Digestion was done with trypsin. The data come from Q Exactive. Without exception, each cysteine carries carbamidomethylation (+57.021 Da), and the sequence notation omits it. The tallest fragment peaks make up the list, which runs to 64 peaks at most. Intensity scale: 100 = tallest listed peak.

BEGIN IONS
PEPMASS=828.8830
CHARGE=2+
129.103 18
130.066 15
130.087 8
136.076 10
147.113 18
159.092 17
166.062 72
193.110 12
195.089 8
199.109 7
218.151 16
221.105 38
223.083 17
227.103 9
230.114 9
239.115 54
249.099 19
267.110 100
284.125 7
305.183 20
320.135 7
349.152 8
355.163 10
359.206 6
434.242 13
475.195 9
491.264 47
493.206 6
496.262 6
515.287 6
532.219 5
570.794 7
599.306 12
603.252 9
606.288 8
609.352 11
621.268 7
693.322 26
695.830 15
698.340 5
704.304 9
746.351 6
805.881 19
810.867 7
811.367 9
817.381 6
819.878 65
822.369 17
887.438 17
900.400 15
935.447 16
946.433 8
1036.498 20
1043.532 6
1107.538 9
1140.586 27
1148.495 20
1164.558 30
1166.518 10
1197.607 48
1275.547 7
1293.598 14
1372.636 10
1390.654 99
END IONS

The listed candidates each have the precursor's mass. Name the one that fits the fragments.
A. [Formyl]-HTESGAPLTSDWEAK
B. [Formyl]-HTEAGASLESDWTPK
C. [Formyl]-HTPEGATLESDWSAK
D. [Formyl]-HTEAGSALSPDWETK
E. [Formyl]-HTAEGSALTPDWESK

Answer: C
The b and y ion matches total 7 for A, 6 for B, 19 for C, 6 for D and 6 for E.

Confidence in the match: good, 85%
Matched peaks: 129.103 = y1-H2O, 130.087 = y1-NH3, 147.113 = y1, 159.092 = imm. W, 166.062 = b1, 199.109 = int(TP), 218.151 = y2, 227.103 = int(PE), 230.114 = int(GAT), 239.115 = a2, 249.099 = b2-H2O, 267.110 = b2, 284.125 = int(PEG), 305.183 = y3, 355.163 = int(PEGA), 475.195 = b4-H2O, 491.264 = y4, 493.206 = b4, 532.219 = b5-H2O, 603.252 = b6-H2O, 606.288 = y5, 621.268 = b6, 693.322 = y6, 695.830 = y13++, 704.304 = b7-H2O, 746.351 = y14++, 817.381 = b8-H2O, 819.878 = parent-H2O++, 822.369 = y7, 935.447 = y8, 946.433 = b9-H2O, 1036.498 = y9, 1107.538 = y10, 1148.495 = b11-H2O, 1164.558 = y11, 1293.598 = y12, 1372.636 = y13-H2O, 1390.654 = y13